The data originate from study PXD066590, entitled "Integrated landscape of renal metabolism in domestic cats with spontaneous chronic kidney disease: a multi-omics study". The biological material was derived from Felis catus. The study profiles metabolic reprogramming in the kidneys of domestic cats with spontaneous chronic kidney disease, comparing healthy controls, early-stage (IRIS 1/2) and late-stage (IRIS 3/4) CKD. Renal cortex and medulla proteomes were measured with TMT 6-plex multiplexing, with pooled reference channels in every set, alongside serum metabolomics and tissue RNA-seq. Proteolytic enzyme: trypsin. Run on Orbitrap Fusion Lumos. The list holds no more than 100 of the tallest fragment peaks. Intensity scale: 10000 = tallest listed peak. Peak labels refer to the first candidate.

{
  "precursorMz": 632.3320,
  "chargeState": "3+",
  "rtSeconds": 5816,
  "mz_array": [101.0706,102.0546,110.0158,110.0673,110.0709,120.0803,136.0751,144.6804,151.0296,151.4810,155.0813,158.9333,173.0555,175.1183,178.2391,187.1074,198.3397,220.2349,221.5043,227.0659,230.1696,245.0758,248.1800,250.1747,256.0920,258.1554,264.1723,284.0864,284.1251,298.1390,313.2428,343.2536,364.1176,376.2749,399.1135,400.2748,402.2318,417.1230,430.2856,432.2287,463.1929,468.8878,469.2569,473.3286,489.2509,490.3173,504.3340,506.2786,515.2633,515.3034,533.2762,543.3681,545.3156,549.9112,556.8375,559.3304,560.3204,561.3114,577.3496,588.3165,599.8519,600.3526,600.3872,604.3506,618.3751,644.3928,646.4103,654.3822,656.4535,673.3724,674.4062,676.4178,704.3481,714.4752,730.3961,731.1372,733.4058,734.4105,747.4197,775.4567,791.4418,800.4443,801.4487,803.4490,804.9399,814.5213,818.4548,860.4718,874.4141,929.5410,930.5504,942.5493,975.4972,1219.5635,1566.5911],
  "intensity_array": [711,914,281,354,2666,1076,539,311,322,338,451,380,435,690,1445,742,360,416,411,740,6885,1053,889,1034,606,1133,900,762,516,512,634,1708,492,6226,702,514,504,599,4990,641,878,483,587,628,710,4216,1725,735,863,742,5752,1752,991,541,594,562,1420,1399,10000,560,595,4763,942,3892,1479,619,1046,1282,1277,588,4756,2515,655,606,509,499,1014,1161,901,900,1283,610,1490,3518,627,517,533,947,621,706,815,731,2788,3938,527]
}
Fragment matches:
ion	m/z
y1 +K[+229.1629]	376.2749
y2 +N	490.3173
y3 +S	577.3496
y4 +V	676.4178
y5 +D	791.4418
b1 +[+229.1629]-I	343.2536
b2 +S	430.2856
b4 +PF	674.4062
b5 +E	803.4490
b6 +G	860.4718
b7 +D	975.4972
b9 +ED	1219.5635
y3-NH3	560.3204
a4	646.4103
a5	775.4567
internal GDED	417.1230
immonium E	102.0546
immonium F	120.0803
tag ion	230.1696
Assignment: [+229.1629]-ISPFEGDEDVSNK[+229.1629]
Chance of being right: 99%
Chemical formula: C77[13C]8H133N17[15N]2O29; Theoretical neutral mass: 1893.9726 Da; Matched intensity: 46%; Source protein: Syndecan/Neurexin domain-containing protein (SDC4, A0ABI8A6R7); Position in protein: 125-137; Protein's organism: Felis catus; Neutral mass: 1893.974 Da; Stretches of unproven order: P3-F4